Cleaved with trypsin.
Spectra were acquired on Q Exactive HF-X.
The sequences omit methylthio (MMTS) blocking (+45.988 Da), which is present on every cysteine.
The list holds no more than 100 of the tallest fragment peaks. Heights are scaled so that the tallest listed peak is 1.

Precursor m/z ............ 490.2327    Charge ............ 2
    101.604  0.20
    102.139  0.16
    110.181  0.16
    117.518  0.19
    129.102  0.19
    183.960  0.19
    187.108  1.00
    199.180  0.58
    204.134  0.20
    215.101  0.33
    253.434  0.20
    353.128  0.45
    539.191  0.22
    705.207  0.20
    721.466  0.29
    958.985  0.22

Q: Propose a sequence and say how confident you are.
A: DVIIADCGK
Chance of being right: 99%

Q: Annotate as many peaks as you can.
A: 129.102 (y1-H2O); 187.108 (a2); 204.134 (y2); 215.101 (b2); 353.128 (y3); 539.191 (y5)

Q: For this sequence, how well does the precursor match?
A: The theoretical value, m/z 490.2330, yields a relative error of -0.6 ppm.

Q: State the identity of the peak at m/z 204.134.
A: mz=204.134; ion=y2; description=the last 2 residues (GK), charge 1+

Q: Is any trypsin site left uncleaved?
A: Missed cleavages: none.